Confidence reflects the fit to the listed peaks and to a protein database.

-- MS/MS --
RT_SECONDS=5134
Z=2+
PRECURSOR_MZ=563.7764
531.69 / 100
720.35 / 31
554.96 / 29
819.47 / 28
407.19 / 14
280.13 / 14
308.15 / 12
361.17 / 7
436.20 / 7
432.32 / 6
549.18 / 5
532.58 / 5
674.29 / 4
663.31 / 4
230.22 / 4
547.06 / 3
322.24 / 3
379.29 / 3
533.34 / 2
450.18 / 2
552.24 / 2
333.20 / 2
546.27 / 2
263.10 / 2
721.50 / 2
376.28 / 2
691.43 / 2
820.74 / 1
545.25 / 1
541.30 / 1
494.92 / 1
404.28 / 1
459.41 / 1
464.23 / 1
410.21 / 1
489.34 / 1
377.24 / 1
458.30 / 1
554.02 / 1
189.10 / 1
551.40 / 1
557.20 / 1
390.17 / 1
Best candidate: C(cam)FVGNLNFR
Est. probability: 0.99
Runners-up: none
Mods: carbamidomethylation on C1 | Calculated monoisotopic mass: 1125.5389 Da | Matched intensity: 48% | Cleavages seen: 5 of 8 | Protein's organism: Paratrimastix pyriformis | Neutral mass: 1125.538 Da
Peaks accounted for: 322.24 y2 | 436.20 y3 | 549.18 y4 | 720.35 y6 | 819.47 y7 | 308.15 b2 | 407.19 b3 | 674.29 b6-NH3 | 280.13 a2 | 379.29 a3 | 554.96 precursor-H2O²⁺ | 721.50 y6+i

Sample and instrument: The sample material stems from Paratrimastix pyriformis. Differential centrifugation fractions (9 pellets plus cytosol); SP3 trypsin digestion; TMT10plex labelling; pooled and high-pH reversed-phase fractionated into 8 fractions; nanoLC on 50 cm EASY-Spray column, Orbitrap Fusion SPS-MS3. The peptides come from proteins digested with trypsin. Spectra were recorded on Orbitrap Fusion using CID fragmentation. Fragments were measured at unit resolution, so match them within 0.5 m/z.